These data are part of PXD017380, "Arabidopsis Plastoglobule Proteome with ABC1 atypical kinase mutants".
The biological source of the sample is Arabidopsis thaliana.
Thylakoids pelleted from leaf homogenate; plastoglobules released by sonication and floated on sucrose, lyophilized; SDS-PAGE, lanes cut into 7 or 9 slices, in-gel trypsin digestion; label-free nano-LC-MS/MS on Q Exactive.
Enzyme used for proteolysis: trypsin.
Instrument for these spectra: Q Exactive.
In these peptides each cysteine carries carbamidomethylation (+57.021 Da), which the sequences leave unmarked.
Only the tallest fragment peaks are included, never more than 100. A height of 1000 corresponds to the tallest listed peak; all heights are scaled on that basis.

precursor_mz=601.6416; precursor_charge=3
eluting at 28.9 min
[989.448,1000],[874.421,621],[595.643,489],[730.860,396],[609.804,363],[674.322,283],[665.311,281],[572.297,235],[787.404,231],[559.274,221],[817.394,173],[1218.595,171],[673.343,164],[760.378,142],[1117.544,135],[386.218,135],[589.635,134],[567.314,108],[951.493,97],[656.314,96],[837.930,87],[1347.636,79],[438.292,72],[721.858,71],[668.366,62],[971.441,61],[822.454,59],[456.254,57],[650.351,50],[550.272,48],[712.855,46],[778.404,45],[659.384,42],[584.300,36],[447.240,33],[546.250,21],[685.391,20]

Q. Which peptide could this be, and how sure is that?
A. QTLLETKDGGSTWNPR, 99%

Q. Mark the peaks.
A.
* 386.218 = y3
* 550.272 = y10-H2O^2
* 559.274 = y10^2
* 567.314 = b5-H2O
* 572.297 = y4
* 595.643 = precursor-H2O^3
* 609.804 = y11^2
* 656.314 = y5-NH3
* 665.311 = y12-H2O^2
* 668.366 = b6-H2O
* 673.343 = y5
* 674.322 = y12^2
* 721.858 = y13-H2O^2
* 730.860 = y13^2
* 760.378 = y6
* 778.404 = y14-H2O^2
* 787.404 = y14^2
* 817.394 = y7
* 837.930 = y15^2
* 874.421 = y8
* 971.441 = y9-H2O
* 989.448 = y9
* 1117.544 = y10
* 1218.595 = y11
* 1347.636 = y12

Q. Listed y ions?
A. y3, y4, y5, y6, y7, y8, y9, y10, y11, y12, y13, y14 and y15.